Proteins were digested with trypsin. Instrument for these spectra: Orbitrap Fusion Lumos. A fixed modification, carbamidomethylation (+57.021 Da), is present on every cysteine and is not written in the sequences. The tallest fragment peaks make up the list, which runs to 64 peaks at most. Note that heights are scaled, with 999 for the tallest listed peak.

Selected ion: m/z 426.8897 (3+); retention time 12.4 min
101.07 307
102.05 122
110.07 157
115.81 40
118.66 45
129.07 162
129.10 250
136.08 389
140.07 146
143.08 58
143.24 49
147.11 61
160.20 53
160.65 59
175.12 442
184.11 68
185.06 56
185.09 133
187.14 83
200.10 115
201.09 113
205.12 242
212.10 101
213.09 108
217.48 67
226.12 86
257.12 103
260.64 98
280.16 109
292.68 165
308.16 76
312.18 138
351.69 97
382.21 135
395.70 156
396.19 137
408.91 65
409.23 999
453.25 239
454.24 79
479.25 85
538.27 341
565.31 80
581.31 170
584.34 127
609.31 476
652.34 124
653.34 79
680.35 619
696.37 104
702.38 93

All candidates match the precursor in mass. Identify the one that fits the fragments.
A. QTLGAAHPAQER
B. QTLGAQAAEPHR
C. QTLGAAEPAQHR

B - QTLGAQAAEPHR. Ion types: b and y; matched: 1 for A, 7 for B and 2 for C.

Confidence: firm, 99%
Explained peaks:
  101.07 a1
  102.05 imm. E
  110.07 imm. H
  129.07 int. GA
  143.08 int. AA
  175.12 y1
  200.10 int. AQ
  201.09 int. AE
  205.12 y3(2+)
  212.10 b2-H2O
  213.09 b2-NH3
  257.12 int. GAQ
  260.64 y4-H2O(2+)
  312.18 y2
  382.21 b4-H2O
  395.70 y7-H2O(2+)
  396.19 y7-NH3(2+)
  409.23 y3
  453.25 b5-H2O
  538.27 y4
  581.31 b6-H2O
  609.31 y5
  652.34 b7-H2O
  680.35 y6